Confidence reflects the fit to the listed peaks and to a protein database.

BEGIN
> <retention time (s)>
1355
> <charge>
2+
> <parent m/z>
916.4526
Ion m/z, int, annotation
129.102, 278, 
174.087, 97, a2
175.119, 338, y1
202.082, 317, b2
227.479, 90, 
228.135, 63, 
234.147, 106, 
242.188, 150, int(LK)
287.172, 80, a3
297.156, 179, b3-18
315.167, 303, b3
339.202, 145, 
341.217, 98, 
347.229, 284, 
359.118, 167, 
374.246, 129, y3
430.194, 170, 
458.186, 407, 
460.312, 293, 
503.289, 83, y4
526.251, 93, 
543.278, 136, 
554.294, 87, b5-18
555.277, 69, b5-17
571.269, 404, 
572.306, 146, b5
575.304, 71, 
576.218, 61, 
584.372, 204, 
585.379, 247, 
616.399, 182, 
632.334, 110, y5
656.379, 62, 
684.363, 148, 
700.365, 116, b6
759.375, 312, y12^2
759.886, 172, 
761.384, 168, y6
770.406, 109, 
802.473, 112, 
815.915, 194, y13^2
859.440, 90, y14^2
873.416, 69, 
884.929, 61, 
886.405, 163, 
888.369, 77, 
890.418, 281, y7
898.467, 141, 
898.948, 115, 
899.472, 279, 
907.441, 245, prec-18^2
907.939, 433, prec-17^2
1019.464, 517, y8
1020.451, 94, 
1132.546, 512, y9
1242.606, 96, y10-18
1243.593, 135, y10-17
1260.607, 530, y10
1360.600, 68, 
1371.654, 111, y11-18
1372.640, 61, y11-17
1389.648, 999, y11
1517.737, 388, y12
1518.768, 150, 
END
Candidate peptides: {"NSLKEQLEEEEEAKR": "99%"}
Error: -2.9 ppm
Cleavages seen: 13 of 14
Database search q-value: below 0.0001
Protein match: Myosin-9 (MYH9, F1MQ37)
Species: Bos taurus
Observed mass: 1830.891 Da

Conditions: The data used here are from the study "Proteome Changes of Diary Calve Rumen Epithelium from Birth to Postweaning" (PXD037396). Organism of origin: Bos taurus. Proteolysis was carried out with trypsin. Acquired on Q Exactive HF with HCD.